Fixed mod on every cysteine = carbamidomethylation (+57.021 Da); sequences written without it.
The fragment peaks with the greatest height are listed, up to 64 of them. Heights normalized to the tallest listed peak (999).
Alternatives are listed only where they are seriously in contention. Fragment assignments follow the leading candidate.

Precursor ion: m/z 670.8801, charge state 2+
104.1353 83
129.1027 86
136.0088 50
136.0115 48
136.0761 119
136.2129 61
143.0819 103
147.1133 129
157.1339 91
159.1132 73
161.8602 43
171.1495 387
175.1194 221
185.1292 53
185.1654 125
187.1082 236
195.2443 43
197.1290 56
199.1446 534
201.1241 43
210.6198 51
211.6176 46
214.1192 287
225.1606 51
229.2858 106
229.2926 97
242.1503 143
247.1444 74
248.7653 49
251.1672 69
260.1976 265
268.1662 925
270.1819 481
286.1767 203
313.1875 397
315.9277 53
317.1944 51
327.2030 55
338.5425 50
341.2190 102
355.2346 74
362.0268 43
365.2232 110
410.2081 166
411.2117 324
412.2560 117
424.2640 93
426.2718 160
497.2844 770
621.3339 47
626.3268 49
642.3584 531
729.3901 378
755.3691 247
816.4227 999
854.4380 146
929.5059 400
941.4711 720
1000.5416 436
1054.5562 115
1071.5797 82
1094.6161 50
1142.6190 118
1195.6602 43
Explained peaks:
143.0819,AA internal
157.1339,AL-28 internal
171.1495,a2
175.1194,y1
185.1292,AL internal
197.1290,PV internal
199.1446,b2
201.1241,LS internal
214.1192,AAA internal
242.1503,VAA internal
270.1819,b3
313.1875,VAAA internal
317.1944,y3
327.2030,AAAL internal
341.2190,b4
412.2560,b5
642.3584,y6
729.3901,y7
816.4227,y8
929.5059,y9
1000.5416,y10
1054.5562,y11-17
1071.5797,y11
1142.6190,y12
Best candidate: VVAAALSSPVEAAR
ID confidence: very high, 99%
Mods: none; Formula: C58H101N17O19; Precursor mass error: -0.2 ppm; Cleavages seen: 9 of 13; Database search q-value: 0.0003; Order not fixed by the main ion series: P9-E11

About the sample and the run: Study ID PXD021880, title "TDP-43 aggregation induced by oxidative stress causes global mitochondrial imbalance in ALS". The origin of the sample is Mus musculus. Enzyme used for proteolysis: trypsin. Spectra were acquired on Q Exactive HF. Fragment m/z values are singly charged equivalents where a charge could be assigned, and as recorded otherwise.